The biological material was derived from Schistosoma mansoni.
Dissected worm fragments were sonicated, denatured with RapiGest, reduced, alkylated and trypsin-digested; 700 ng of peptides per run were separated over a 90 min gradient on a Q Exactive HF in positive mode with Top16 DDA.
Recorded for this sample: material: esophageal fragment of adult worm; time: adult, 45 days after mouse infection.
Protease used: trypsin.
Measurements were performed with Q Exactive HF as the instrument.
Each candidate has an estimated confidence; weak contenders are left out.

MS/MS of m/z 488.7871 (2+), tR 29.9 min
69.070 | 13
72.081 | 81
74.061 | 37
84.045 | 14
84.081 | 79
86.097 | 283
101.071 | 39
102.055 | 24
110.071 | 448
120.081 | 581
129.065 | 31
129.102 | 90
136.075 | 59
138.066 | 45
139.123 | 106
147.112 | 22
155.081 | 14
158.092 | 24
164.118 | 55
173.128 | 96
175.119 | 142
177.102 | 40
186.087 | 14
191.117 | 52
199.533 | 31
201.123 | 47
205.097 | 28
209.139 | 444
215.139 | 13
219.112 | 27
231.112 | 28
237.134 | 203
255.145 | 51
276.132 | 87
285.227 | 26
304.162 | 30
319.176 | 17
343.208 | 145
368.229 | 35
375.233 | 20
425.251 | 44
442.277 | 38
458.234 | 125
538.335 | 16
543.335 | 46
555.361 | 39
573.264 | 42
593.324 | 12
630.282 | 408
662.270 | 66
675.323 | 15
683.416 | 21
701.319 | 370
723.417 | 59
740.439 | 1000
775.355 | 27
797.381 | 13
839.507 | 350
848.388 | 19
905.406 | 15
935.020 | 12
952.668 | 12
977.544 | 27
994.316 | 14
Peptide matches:
* HVGQLGPIR: near certain
Mods: none
Molecular formula: C43H73N15O11
Precursor mass error: -1.8 ppm
Cleavages seen: 6 of 8
Observed mass: 975.560 Da
Order taken from the database: G6-I8
Assignments:
69.070 | 13 ?
72.081 | 81 imm V
74.061 | 37 ?
84.045 | 14 imm Q-NH3
84.081 | 79 ?
86.097 | 283 imm L/I
101.071 | 39 imm Q
102.055 | 24 ?
110.071 | 448 imm H
120.081 | 581 ?
129.065 | 31 ?
129.102 | 90 ?
136.075 | 59 ?
138.066 | 45 ?
139.123 | 106 ?
147.112 | 22 ?
155.081 | 14 internal GP
158.092 | 24 y1-NH3
164.118 | 55 ?
173.128 | 96 ?
175.119 | 142 y1
177.102 | 40 ?
186.087 | 14 internal GQ
191.117 | 52 ?
199.533 | 31 ?
201.123 | 47 ?
205.097 | 28 ?
209.139 | 444 a2
215.139 | 13 ?
219.112 | 27 ?
231.112 | 28 ?
237.134 | 203 b2
255.145 | 51 ?
276.132 | 87 ?
285.227 | 26 ?
304.162 | 30 ?
319.176 | 17 ?
343.208 | 145 ?
368.229 | 35 y3-NH3
375.233 | 20 ?
425.251 | 44 y4-NH3
442.277 | 38 y4
458.234 | 125 ?
538.335 | 16 y5-NH3
543.335 | 46 ?
555.361 | 39 y5
573.264 | 42 ?
593.324 | 12 ?
630.282 | 408 ?
662.270 | 66 ?
675.323 | 15 ?
683.416 | 21 y6
701.319 | 370 ?
723.417 | 59 y7-NH3
740.439 | 1000 y7
775.355 | 27 ?
797.381 | 13 ?
839.507 | 350 y8
848.388 | 19 ?
905.406 | 15 ?
935.020 | 12 ?
952.668 | 12 ?
977.544 | 27 ?
994.316 | 14 ?